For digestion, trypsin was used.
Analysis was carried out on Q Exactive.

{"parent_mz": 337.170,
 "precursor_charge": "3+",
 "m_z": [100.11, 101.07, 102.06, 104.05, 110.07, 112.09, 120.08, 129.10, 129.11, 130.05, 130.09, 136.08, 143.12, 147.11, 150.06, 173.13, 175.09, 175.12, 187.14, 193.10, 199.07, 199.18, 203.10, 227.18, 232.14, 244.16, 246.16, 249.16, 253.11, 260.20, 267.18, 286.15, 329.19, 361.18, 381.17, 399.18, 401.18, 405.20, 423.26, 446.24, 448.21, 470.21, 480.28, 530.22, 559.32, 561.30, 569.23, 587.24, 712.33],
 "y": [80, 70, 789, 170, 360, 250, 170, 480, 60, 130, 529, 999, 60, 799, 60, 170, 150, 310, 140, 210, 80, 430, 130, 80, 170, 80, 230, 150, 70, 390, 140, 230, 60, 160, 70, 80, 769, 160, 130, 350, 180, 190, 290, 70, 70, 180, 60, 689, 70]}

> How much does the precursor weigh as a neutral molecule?
1008.488 Da, from (m/z − 1.00728) × 3.

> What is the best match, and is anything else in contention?
REDEGYIK (99%)

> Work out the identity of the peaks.
  147.11 y(1)
  260.20 y(2)
  423.26 y(3)
  480.28 y(4)
  286.15 b(2)
  401.18 b(3)
  530.22 b(4)
  587.24 b(5)
  129.10 y(1)-H2O
  130.09 y(1)-NH3
  569.23 b(5)-H2O
  129.11 a(1)
  102.06 Imm-E
  112.09 Imm-R-NH3
  136.08 Imm-Y

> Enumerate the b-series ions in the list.
b2, b3, b4 and b5.

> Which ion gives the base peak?
mz=136.08; ion=Imm-Y; description=the immonium ion of tyrosine

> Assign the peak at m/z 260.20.
The annotation at m/z 260.20 is y(2), which stands for the last 2 residues (IK), charge 1+.